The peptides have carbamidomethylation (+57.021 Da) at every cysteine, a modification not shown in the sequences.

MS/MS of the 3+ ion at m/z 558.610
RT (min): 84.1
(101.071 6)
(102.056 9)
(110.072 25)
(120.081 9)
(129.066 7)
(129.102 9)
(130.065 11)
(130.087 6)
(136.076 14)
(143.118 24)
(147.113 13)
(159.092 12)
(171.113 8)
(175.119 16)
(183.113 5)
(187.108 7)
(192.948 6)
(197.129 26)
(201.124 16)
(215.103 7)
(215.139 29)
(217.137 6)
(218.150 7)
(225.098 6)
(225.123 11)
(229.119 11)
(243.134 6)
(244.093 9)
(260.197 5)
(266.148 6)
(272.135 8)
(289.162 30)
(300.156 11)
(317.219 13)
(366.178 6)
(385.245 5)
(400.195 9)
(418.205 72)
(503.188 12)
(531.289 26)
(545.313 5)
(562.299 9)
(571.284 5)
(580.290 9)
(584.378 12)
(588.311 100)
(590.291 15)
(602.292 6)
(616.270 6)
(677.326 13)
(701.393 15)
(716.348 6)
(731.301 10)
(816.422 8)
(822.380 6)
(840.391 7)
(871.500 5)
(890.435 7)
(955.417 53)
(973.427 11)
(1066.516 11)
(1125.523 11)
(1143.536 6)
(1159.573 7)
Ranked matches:
#1 ELDLHSYDLGIENR (99%)
Molecular formula: C72H112N20O26; Theoretical neutral mass: 1672.8057 Da; Cleavages seen: 10 of 13; Organism: Homo sapiens; Measured neutral mass: 1672.808 Da; Residues whose order the peaks leave open: E1-L2, D3-L4, S6-Y7
Annotated peaks: [(102.06, "a1"), (110.07, "Imm-H"), (136.08, "Imm-Y"), (143.12, "internal-LG-CO"), (171.11, "internal-LG"), (175.12, "y1"), (201.12, "internal-LD-CO"), (215.14, "a2"), (225.10, "internal-HS"), (225.12, "b2-H2O"), (229.12, "internal-LD"), (243.13, "b2"), (244.09, "internal-EN"), (266.15, "y4++"), (272.14, "y2-NH3"), (289.16, "y2"), (300.16, "internal-GIE"), (366.18, "internal-DLH"), (400.20, "y3-H2O"), (418.21, "y3"), (503.19, "internal-HSYD"), (531.29, "y4"), (571.28, "y5-NH3"), (588.31, "y5"), (590.29, "b5-H2O"), (602.29, "y10++"), (677.33, "b6-H2O"), (701.39, "y6"), (716.35, "y12++"), (816.42, "y7"), (840.39, "b7-H2O"), (955.42, "b8-H2O"), (973.43, "b8"), (1066.52, "y9"), (1125.52, "b10-H2O"), (1143.54, "b10")]

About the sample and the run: This sample is of Homo sapiens origin. Conditions of this sample: material: saliva; clinical group: healthy; fraction: 6. Peptide fragmentation: HCD.